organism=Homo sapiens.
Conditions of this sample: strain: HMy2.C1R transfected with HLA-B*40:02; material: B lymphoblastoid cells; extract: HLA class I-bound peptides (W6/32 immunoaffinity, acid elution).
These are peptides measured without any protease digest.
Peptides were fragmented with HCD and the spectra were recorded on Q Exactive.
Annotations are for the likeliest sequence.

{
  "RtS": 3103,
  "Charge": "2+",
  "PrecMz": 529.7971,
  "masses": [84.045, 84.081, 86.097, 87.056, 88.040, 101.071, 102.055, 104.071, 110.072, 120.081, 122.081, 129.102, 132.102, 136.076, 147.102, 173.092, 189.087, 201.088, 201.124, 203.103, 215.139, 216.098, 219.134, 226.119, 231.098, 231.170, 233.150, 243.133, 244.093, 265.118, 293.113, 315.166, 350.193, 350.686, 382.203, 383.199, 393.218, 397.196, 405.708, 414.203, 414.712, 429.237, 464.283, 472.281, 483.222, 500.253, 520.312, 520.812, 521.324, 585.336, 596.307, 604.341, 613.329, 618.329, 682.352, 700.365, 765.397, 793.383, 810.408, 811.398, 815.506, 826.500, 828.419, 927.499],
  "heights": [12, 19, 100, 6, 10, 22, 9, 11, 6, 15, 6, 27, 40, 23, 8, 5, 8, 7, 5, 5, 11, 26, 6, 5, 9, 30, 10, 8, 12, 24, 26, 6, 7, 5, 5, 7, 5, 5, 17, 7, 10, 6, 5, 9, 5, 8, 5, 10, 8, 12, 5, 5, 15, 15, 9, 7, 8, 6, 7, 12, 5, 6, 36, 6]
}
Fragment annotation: 132.102 = y(1) +L, 231.170 = y(2) +V, 815.506 = y(7), 244.093 = b(2) +NE, 500.253 = b(4) +KQ, 613.329 = b(5) +I, 700.365 = b(6) +S, 350.686 = b(6)^2, 828.419 = b(7) +Q, 414.712 = b(7)^2, 927.499 = b(8) +V, 429.237 = y(4)-NH3, 483.222 = b(4)-NH3, 596.307 = b(5)-NH3, 682.352 = b(6)-H2O, 810.408 = b(7)-H2O, 811.398 = b(7)-NH3, 405.708 = b(7)-H2O^2, 87.056 = a(1), 216.098 = a(2), 585.336 = a(5), 201.124 = internal-IS, 315.166 = internal-SQV, 84.045 = imm(E-H2O), 84.081 = imm(K-NH3), 86.097 = imm(L/I), 101.071 = imm(Q), 102.055 = imm(E)
First choice: NEKQISQVL
Probability: 99%
Chemical formula: C45H79N13O16; Calculated monoisotopic mass: 1057.5768 Da; Backbone bonds with an ion: 6 of 8; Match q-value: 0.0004; Organism: Homo sapiens; Order not shown by the fragments: N1-E2, K3-Q4